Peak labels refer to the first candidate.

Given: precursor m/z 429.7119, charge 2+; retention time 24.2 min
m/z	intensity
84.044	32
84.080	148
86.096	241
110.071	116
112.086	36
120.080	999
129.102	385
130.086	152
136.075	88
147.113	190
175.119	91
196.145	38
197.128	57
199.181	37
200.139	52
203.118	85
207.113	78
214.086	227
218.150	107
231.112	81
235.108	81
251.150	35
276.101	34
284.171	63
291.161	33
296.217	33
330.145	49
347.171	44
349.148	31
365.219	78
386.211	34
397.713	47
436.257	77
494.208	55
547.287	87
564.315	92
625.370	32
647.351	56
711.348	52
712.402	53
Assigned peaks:
ion	m/z
y_1 +K	147.113
y_2 +A	218.150
y_3 +F	365.219
y_4 +A	436.257
y_5 +Q	564.315
y_6 +M[Oxidation]	711.348
b_4	494.208
y_1-H2O	129.102
y_1-NH3	130.086
y_2-H2O	200.139
y_5-NH3	547.287
y_6-CH4SO	647.351
b_2-CH4SO	231.112
precursor-CH4SO 2+	397.713
M[Oxidation]Q internal	276.101
QAF internal	347.171
Imm-Q-NH3	84.044
Imm-K-NH3	84.080
Imm-F	120.080
Best hit: FM[Oxidation]QAFAK
Assignment confidence: 99%
Modifications: oxidation on M2
Chemical formula: C40H59N9O10S
Calculated mass: 857.4106 Da
Error: -1.5 ppm
Bonds covered: 6 of 6
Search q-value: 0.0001

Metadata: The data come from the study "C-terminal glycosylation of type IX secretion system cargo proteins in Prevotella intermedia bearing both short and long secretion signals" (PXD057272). The specimen is from Prevotella intermedia ATCC 25611 = DSM 20706. Conditions of this sample: strain: ATCC 25611; medium: brain-heart infusion and tryptic soy broth with hemin, vitamin K and cysteine; time: 24 h growth. The digestion used trypsin. The measurements were made on Orbitrap Fusion Lumos.